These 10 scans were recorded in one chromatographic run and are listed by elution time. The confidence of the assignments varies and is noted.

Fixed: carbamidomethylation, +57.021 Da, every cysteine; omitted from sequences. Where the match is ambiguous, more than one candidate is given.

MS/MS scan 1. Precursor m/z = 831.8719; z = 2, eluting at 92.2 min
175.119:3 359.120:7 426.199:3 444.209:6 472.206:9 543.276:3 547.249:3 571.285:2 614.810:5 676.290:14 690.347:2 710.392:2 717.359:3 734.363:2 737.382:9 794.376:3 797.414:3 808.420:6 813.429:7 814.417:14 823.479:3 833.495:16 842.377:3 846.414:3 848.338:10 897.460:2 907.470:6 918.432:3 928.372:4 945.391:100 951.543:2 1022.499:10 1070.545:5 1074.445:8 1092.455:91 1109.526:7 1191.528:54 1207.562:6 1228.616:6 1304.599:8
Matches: {"N[+0.9840]GDALVFPGDEGEEGR": 0.95}
Modifications: deamidation on N1
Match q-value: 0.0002
Protein's organism: Toxoplasma gondii
Fragment assignments: y1 at 175.12, b4 at 359.12, a5 at 444.21, b5 at 472.21, y5 at 547.25, y6 at 676.29, y8 at 848.34, y9-NH3 at 928.37, y9 at 945.39, y10-H2O at 1074.45, y10 at 1092.46, y11 at 1191.53, y12 at 1304.60

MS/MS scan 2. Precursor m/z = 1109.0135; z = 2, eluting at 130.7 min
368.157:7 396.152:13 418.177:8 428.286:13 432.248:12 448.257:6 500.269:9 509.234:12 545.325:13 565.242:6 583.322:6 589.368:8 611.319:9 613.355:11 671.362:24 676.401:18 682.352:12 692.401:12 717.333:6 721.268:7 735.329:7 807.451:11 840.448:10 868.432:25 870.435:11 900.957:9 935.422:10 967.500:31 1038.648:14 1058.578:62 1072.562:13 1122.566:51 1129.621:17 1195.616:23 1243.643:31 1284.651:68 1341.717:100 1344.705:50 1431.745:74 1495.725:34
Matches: {"MSAMDNASTNAGEM[+15.9949]ISSLTLR via the M+1 peak": 0.60}
Fragment assignments: y5 at 589.37, y6 at 676.40, b7 at 721.27, y11-CH4SO at 1129.62, y14-CH4SO at 1431.75

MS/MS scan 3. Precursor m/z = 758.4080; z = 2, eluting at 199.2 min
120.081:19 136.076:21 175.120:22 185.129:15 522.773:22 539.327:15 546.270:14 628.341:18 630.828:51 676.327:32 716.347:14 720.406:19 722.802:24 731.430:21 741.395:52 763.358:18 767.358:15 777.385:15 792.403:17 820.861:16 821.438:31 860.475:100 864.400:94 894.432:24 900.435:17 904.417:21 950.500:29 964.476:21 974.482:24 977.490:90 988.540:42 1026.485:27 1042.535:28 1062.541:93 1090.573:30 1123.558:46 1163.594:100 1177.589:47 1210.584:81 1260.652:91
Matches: {"ALAPTW[+15.9949]EEVATALK": 0.40}
Fragment assignments: b2 at 185.13, y9-H2O 2+ at 522.77, y11 2+ at 630.83, y7 at 731.43, y8 at 860.48, y9 at 1062.54, y10 at 1163.59, y11 at 1260.65

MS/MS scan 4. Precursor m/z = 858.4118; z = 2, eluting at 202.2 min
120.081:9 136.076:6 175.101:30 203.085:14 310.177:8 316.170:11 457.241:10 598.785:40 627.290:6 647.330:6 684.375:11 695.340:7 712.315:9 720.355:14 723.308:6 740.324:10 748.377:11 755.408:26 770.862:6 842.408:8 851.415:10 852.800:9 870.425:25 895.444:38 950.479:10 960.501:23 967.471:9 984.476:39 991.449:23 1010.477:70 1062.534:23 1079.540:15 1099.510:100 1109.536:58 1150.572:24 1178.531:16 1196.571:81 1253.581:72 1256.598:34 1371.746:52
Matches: {"AMLFGPN[+0.9840]NDANLFYK": 0.90, "AMLFGPNN[+0.9840]DANLFYK": 0.05}
Modifications: deamidation on N7
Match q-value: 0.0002
Protein's organism: Toxoplasma gondii
Fragment assignments, taking the likeliest candidate: immonium F at 120.08, immonium Y at 136.08, b2 at 203.09, y2 at 310.18, b3 at 316.17, y3 at 457.24, y10 2+ at 598.79, y11 2+ at 627.29, y5 at 684.38, y13-H2O 2+ at 748.38, y6 at 755.41, y7 at 870.43, y8-NH3 at 967.47, y8 at 984.48, y9 at 1099.51, y10-H2O at 1178.53, y10 at 1196.57, y11 at 1253.58

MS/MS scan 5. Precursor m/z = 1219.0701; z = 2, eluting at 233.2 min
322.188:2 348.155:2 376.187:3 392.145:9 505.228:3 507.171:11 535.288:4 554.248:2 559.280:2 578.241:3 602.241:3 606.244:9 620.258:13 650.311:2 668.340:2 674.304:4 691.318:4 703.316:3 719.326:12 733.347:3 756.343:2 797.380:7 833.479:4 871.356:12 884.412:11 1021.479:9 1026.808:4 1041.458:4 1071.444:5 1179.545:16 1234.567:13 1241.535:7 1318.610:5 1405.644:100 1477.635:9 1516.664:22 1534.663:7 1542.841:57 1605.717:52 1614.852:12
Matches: {"IDFEDVIAEPEGTHSFDGIW[+31.9898]K": 0.90}
Modifications: dioxidation on W20
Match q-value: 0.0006
Protein's organism: Homo sapiens
Fragment assignments: y2-NH3 at 348.16, b3 at 376.19, int. DFE at 392.15, b4 at 505.23, int. DFED at 507.17, y4 at 535.29, b5-H2O at 602.24, b5 at 620.26, y5 at 650.31, y12 2+ at 703.32, b6 at 719.33, y6 at 797.38, y7 at 884.41, y8 at 1021.48, y10 at 1179.55, y12 at 1405.64, y13-H2O at 1516.66, y13 at 1534.66, y14 at 1605.72

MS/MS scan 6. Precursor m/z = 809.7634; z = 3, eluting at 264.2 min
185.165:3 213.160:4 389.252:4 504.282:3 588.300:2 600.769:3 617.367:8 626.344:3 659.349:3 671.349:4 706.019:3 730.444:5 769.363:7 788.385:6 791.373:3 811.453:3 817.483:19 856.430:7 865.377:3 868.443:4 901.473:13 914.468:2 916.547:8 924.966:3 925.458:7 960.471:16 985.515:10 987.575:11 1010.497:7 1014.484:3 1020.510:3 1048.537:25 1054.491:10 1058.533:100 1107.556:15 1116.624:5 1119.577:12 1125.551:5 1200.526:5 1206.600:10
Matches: {"VLVPVAHDSEEIEAVSIIDTLR, carrying a sodium ion in place of a proton (+21.982 Da) at an undetermined site": 0.90}
Protein's organism: Toxoplasma gondii
Fragment assignments: a2 at 185.17, b2 at 213.16, y3 at 389.25, y4 at 504.28, y5 at 617.37, y19 3+ at 706.02, y6 at 730.44, y7 at 817.48, y15 2+ at 856.43, y8 at 916.55, y16 2+ at 924.97, y17 2+ at 960.47, y9 at 987.58, y19 2+ at 1058.53, y10 at 1116.62

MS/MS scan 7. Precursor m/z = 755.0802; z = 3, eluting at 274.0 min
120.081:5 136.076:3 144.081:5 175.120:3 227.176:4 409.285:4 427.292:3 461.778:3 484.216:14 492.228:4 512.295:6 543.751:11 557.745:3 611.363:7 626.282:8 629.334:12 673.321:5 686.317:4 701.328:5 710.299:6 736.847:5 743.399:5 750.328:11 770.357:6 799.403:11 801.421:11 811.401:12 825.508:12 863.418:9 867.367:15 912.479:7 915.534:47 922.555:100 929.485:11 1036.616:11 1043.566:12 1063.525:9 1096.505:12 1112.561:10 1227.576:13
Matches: {"MPTEEIHEFLLPTLVSHLR via the M+1 peak": 0.90}
Modifications: none
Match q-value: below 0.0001
Protein's organism: Toxoplasma gondii
Fragment assignments: immonium F at 120.08, y1 at 175.12, y8 2+ at 461.78, b8 2+ at 484.22, y4 at 512.30, b9 2+ at 557.75, y5 at 611.36, a6 at 673.32, b6 at 701.33, y7 at 825.51, y8 at 922.56, b10 at 1227.58

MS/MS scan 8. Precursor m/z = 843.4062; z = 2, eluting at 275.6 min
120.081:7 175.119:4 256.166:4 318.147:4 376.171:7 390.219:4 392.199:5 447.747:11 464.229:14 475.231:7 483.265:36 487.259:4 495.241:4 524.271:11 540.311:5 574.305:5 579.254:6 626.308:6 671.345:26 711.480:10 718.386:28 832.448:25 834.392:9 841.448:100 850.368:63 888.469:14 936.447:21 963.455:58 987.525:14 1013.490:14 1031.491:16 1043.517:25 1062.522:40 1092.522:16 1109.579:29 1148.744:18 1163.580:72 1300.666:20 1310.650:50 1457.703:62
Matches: {"MPFFTVLGVDDW[+15.9949]SR": 0.75}
Fragment assignments: immonium F at 120.08, y1 at 175.12, b3 at 376.17, int. PFF at 392.20, y3 at 464.23, y4 at 579.25, precursor-H2O 2+ at 834.39, y7 at 850.37, y8 at 963.46, y9 at 1062.52, y10 at 1163.58, y11 at 1310.65, y12 at 1457.70

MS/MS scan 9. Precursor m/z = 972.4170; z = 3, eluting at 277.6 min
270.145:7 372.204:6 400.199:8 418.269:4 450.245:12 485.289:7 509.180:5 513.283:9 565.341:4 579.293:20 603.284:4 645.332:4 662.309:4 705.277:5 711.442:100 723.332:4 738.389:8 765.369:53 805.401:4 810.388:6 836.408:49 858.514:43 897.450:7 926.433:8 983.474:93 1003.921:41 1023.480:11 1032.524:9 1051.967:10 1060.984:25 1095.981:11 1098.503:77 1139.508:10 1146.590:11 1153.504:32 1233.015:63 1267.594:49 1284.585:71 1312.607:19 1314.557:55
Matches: {"STVYCNAIAQGGEEEWDFAWEQFR + a sodium ion in place of a proton (+21.982 Da) (site open)": 0.40}
Fragment assignments: b3-H2O at 270.15, y3 at 450.25, int. YCNA at 509.18, y4 at 579.29, y5 at 765.37, y6 at 836.41, y7 at 983.47, y16 2+ at 1003.92, y18 2+ at 1095.98, y8 at 1098.50, y20 2+ at 1233.02, y9 at 1284.59, y21 2+ at 1314.56

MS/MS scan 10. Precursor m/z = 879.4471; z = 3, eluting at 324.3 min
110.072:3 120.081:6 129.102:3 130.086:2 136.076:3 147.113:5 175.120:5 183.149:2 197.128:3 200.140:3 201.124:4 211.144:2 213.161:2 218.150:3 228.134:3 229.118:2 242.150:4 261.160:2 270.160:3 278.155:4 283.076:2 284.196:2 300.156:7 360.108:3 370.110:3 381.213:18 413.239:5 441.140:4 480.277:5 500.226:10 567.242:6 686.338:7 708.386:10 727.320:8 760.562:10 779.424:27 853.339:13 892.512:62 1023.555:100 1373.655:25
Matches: {"IAVEGESLENAEELQMLADLVYAK via the M+1 peak": 0.85}
Modifications: none
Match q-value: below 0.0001
Fragment assignments: y1-H2O at 129.10, y1-NH3 at 130.09, immonium Y at 136.08, y1 at 147.11, y2-H2O at 200.14, y2-NH3 at 201.12, int. LV at 213.16, y2 at 218.15, int. VE at 229.12, int. LQ at 242.15, b3 at 284.20, int. AVE at 300.16, y3 at 381.21, b4 at 413.24, y4 at 480.28, b7 at 686.34, y6 at 708.39, y7 at 779.42, y8 at 892.51, y9 at 1023.56

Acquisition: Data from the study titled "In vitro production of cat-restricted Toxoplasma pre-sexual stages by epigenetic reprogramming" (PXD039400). Species listed for the study: Homo sapiens and Toxoplasma gondii RH. The study tests whether the transcription factors AP2XII-1 and AP2XI-2 repress merozoite genes in Toxoplasma tachyzoites. Human fibroblasts were infected with an RH strain in which both factors carry auxin-inducible degrons. The cells were treated with indole-3-acetic acid for 24, 32 or 48 h or mock-treated, and whole-proteome changes were measured in three biological replicates per condition. Enzymatic digestion was performed using trypsin. Instrument: Q Exactive HF.